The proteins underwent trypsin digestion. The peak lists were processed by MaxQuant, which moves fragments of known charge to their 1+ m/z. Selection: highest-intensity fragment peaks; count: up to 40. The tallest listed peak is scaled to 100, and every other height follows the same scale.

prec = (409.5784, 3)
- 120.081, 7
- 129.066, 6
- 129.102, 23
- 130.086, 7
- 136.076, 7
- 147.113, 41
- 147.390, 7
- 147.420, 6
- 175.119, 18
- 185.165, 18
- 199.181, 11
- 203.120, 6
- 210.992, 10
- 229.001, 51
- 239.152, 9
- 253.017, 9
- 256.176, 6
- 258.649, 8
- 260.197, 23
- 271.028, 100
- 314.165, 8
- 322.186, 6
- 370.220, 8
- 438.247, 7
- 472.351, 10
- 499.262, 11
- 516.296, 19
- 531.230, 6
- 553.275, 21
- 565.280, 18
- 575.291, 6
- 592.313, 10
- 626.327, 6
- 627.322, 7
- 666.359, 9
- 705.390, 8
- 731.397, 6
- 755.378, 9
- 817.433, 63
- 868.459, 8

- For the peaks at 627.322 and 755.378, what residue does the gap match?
  A difference of 128.056 is observed; it matches glutamine (Q), residue mass 128.059.

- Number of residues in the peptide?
  It contains 10 residues.

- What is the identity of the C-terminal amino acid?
  K, that is, lysine.

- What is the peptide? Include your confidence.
    VRNEQQLVIK (confidence 0.99)

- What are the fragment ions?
  y1 = 147.113; y1-H2O = 129.102; y2 = 260.197; b4 = 499.262; y4 = 472.351; b2-NH3 = 239.152; b6 = 755.378; b3 = 370.220; b7 = 868.459; b5^2+ = 314.165; b5 = 627.322; b2-NH3^2+ = 120.081; y1-NH3 = 130.086; b2 = 256.176

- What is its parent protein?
  Methyltransferase HEMK2 (LOC113503000, A0A7E5WII0, Trichoplusia ni), residues 194 to 203; it is shared, with other genes numbering 1.

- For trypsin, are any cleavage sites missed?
  1 left uncut: after R2.

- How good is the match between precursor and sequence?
  Since the calculated m/z is 409.5787, the error works out to -0.7 ppm.